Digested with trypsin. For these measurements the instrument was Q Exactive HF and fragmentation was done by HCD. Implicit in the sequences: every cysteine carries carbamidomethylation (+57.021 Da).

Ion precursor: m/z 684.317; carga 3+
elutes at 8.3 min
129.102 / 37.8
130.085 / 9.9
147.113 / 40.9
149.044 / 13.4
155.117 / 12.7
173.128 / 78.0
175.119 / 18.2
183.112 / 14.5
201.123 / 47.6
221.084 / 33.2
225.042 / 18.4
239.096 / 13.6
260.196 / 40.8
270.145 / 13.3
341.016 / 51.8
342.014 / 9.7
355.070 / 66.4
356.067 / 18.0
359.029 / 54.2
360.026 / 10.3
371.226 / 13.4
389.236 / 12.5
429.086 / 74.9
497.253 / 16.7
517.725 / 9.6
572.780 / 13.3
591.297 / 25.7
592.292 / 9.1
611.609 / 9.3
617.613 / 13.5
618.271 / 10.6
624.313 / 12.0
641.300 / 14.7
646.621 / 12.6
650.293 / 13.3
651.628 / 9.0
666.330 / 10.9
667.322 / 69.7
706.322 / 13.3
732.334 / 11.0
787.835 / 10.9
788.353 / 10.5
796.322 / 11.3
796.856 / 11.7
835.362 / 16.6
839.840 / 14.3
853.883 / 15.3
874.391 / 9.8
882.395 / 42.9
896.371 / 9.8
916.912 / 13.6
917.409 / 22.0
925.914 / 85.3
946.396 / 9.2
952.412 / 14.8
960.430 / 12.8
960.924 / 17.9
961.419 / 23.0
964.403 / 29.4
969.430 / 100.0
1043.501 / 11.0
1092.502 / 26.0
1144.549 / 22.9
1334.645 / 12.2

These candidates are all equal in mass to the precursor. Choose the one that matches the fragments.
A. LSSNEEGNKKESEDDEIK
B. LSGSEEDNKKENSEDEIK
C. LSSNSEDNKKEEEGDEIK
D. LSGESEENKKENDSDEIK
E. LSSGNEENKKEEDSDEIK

Candidate E.

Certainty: confident, 99%
Peak annotations:
129.102  y1-H2O
130.085  y1-NH3
147.113  y1
173.128  a2
183.112  b2-H2O
201.123  b2
260.196  y2
270.145  b3-H2O
371.226  y3-H2O
389.236  y3
591.297  y5
617.613  y16^3+
646.621  y17^3+
706.322  y6
732.334  y12^2+
788.353  y13-NH3^2+
796.856  y13^2+
835.362  y7
853.883  y14^2+
882.395  y15^2+
896.371  b16^2+
916.912  y16-H2O^2+
917.409  y16-NH3^2+
925.914  y16^2+
946.396  y8-H2O
960.430  y17-H2O^2+
960.924  y17-NH3^2+
961.419  y17-NH3^2+ M+1
964.403  y8
969.430  y17^2+
1092.502  y9
1334.645  y11